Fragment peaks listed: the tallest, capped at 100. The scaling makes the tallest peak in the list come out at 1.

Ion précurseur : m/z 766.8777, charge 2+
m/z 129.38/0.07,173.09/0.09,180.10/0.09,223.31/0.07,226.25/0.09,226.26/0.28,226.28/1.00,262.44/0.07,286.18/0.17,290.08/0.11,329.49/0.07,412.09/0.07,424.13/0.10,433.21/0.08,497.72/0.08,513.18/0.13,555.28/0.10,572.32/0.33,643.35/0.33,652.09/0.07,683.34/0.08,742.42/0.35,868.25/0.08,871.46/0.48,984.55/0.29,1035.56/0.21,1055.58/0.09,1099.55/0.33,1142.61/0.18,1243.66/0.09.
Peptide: EC(cam)TSALEVAPNSVR, probability 90%
Elemental formula: C62H105N19O24S
Calculated mass: 1531.7301 Da
Precursor error: +7.0 ppm
Share of listed intensity explained: 42%
Cleavages seen: 8 of 13
Peak assignments:
290.08 b2
555.28 y5-NH3
572.32 y5
643.35 y6
742.42 y7
871.46 y8
984.55 y9
1055.58 y10
1142.61 y11
1243.66 y12

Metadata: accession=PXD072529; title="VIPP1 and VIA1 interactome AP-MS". Species in the dataset: Synechocystis sp. PCC 6803 and Chlamydomonas reinhardtii. Sample details: extract: co-immunoprecipitation eluate, in-gel trypsin digest. Protein digestion was performed with trypsin. Frag. method: HCD.